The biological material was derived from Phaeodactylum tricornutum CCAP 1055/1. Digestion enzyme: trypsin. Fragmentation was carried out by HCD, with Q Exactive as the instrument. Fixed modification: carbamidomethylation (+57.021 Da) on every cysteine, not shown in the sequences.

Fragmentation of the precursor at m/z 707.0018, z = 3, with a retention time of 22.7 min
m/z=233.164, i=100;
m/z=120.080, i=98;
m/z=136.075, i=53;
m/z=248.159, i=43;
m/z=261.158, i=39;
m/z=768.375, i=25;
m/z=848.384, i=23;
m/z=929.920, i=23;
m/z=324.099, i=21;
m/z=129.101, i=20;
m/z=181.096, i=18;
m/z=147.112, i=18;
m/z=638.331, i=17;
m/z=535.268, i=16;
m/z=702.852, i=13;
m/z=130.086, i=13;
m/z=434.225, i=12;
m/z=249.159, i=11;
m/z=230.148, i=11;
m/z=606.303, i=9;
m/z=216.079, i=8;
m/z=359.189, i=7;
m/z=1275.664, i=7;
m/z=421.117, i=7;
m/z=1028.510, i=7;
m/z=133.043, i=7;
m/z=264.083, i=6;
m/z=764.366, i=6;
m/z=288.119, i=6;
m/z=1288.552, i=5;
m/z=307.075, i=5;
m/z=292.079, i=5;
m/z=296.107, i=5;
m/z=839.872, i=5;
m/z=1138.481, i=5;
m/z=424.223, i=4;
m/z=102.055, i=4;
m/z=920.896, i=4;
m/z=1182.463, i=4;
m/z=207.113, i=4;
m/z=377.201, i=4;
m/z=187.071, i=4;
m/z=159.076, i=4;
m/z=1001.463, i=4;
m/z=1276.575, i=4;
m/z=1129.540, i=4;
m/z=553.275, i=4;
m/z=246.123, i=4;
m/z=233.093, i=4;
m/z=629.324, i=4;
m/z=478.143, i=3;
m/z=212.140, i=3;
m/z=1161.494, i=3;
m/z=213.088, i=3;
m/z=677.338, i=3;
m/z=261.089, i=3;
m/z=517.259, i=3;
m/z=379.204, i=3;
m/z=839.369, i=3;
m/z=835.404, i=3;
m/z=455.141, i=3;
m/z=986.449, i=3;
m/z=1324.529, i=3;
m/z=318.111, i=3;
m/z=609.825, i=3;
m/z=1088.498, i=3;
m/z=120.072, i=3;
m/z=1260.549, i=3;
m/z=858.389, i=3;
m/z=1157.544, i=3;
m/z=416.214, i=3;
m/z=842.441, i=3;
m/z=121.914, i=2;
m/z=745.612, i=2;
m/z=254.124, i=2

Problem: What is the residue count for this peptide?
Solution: 19 residues.

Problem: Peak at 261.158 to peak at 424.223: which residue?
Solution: Between the peaks lies a gap of 163.065, matching tyrosine (Y), for which the residue mass is 163.063.

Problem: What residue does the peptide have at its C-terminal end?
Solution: That is lysine (K).

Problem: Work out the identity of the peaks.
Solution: 102.055 [immonium E], 120.080 [immonium F], 129.101 [y1-H2O], 130.086 [y1-NH3], 133.043 [immonium C(cam)], 136.075 [immonium Y], 147.112 [y1], 159.076 [int. AS], 187.071 [int. EG], 230.148 [y2-H2O], 233.093 [int. ME-CO], 233.164 [a2], 248.159 [y2], 261.089 [int. ME], 261.158 [b2], 264.083 [int. CM-CO], 288.119 [int. TGE], 292.079 [int. CM], 296.107 [int. YC-CO], 318.111 [int. MEG], 324.099 [int. YC], 359.189 [y3-H2O], 377.201 [y3], 416.214 [y4-H2O], 421.117 [int. CME], 424.223 [b3], 434.225 [y4], 455.141 [int. YCM], 478.143 [int. CMEG], 517.259 [y5-H2O], 535.268 [y5], 553.275 [y11 2+], 606.303 [y6], 609.825 [y12 2+], 629.324 [y13-H2O 2+], 638.331 [y13 2+], 677.338 [y7], 702.852 [y14 2+], 764.366 [y8], 768.375 [y15 2+], 835.404 [y9], 839.369 [y16-H2O 2+], 839.872 [y16-NH3 2+], 848.384 [y16 2+], 920.896 [y17-H2O 2+], 929.920 [y17 2+], 986.449 [y18 2+], 1275.664 [y13]

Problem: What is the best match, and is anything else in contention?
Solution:
* FLYCMEGINRASAATGETK (confidence 99%)

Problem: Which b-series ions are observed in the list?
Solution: b2 and b3.

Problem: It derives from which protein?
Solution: Ribulose bisphosphate carboxylase large chain (rbcL, Q9TK52), residues 222 to 240.